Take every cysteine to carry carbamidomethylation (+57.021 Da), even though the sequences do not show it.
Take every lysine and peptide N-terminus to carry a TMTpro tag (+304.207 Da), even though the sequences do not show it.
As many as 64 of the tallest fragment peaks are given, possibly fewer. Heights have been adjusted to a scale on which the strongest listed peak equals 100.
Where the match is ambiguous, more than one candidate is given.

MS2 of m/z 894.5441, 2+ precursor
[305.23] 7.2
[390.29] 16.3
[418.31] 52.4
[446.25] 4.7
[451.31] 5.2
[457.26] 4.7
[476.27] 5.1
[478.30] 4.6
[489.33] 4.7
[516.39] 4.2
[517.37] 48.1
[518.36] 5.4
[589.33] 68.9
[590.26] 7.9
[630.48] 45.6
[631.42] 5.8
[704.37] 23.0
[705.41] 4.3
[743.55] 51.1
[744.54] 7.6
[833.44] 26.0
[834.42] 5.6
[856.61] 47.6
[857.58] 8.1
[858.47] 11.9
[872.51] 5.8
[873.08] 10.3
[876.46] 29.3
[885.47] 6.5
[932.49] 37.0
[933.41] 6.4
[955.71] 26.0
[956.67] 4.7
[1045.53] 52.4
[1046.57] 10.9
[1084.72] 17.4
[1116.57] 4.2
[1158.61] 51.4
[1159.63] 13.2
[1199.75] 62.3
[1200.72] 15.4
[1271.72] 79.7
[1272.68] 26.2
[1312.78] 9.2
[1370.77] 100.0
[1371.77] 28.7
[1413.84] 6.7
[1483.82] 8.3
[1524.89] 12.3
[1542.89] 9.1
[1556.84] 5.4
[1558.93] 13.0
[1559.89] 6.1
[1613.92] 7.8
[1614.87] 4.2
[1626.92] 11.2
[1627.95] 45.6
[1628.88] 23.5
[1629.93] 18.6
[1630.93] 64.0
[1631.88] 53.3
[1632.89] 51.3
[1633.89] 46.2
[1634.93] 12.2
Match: LVLLLVEDLTEAR - 0.99
Elemental formula: C75[13C]7H143N17[15N]2O24 | Monoisotopic mass: 1787.0729 Da | Share of listed intensity explained: 69% | Cleavages seen: 12 of 12 | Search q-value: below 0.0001 | Precursor neutral mass: 1787.074 Da
Fragment annotation:
[305.23] 7.2 <?>
[390.29] 16.3 <a1>
[418.31] 52.4 <b1>
[446.25] 4.7 <?>
[451.31] 5.2 <?>
[457.26] 4.7 <?>
[476.27] 5.1 <y4>
[478.30] 4.6 <?>
[489.33] 4.7 <a2>
[516.39] 4.2 <?>
[517.37] 48.1 <b2>
[518.36] 5.4 <b2 13C>
[589.33] 68.9 <y5>
[590.26] 7.9 <y5 13C>
[630.48] 45.6 <b3>
[631.42] 5.8 <b3 13C>
[704.37] 23.0 <y6>
[705.41] 4.3 <y6 13C>
[743.55] 51.1 <b4>
[744.54] 7.6 <b4 13C>
[833.44] 26.0 <y7>
[834.42] 5.6 <y7 13C>
[856.61] 47.6 <b5>
[857.58] 8.1 <b5 13C>
[858.47] 11.9 <?>
[872.51] 5.8 <?>
[873.08] 10.3 <?>
[876.46] 29.3 <?>
[885.47] 6.5 <p-H2O²⁺>
[932.49] 37.0 <y8>
[933.41] 6.4 <y8 13C>
[955.71] 26.0 <b6>
[956.67] 4.7 <b6 13C>
[1045.53] 52.4 <y9>
[1046.57] 10.9 <y9 13C>
[1084.72] 17.4 <b7>
[1116.57] 4.2 <?>
[1158.61] 51.4 <y10>
[1159.63] 13.2 <y10 13C>
[1199.75] 62.3 <b8>
[1200.72] 15.4 <b8 13C>
[1271.72] 79.7 <y11>
[1272.68] 26.2 <y11 13C>
[1312.78] 9.2 <b9>
[1370.77] 100.0 <y12>
[1371.77] 28.7 <y12 13C>
[1413.84] 6.7 <b10>
[1483.82] 8.3 <?>
[1524.89] 12.3 <b11-H2O>
[1542.89] 9.1 <b11>
[1556.84] 5.4 <?>
[1558.93] 13.0 <?>
[1559.89] 6.1 <?>
[1613.92] 7.8 <b12>
[1614.87] 4.2 <b12 13C>
[1626.92] 11.2 <?>
[1627.95] 45.6 <?>
[1628.88] 23.5 <?>
[1629.93] 18.6 <?>
[1630.93] 64.0 <?>
[1631.88] 53.3 <?>
[1632.89] 51.3 <?>
[1633.89] 46.2 <?>
[1634.93] 12.2 <?>

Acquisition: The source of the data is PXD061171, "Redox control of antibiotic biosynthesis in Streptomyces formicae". Taxonomy: Streptomyces formicae. The sample: material: whole-cell biomass; medium: SFM agar; time: 5 days growth. The proteins were cleaved with trypsin. The mass spectrometer used was Orbitrap Eclipse, with CID as the fragmentation method. Low-resolution MS/MS; allow 0.5 m/z on fragment masses.